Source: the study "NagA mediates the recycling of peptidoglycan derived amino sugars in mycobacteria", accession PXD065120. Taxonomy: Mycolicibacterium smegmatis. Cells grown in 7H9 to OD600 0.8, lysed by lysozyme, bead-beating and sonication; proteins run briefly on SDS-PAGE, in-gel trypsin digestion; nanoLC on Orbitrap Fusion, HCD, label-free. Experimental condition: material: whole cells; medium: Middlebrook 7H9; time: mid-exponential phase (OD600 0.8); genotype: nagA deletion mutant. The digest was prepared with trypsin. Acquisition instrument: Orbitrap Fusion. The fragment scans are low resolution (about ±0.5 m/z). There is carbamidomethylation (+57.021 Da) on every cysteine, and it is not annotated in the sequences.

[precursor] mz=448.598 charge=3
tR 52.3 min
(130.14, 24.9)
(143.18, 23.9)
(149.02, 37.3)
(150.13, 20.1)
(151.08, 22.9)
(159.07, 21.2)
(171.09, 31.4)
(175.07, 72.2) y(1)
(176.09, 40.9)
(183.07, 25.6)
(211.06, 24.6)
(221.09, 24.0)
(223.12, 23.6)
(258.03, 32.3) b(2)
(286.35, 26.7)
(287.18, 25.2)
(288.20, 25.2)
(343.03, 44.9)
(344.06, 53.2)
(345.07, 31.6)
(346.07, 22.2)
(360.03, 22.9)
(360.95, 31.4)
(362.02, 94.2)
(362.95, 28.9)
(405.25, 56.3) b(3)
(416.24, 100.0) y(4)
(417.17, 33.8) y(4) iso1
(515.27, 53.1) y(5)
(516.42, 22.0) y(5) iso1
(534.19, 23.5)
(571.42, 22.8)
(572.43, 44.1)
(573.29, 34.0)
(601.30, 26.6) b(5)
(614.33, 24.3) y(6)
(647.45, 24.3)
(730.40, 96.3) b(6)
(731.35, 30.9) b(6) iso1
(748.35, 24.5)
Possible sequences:
1) TRFPVEVVAAVR, secure, 99%
Formula: C61H102N18O16
Monoisotopic mass: 1342.7721 Da
Bonds covered: 7 of 11
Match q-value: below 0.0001
From protein: Oxidoreductase (MSMEG_3137, A0QX14)
Taxon: Mycolicibacterium smegmatis
Observed mass: 1342.772 Da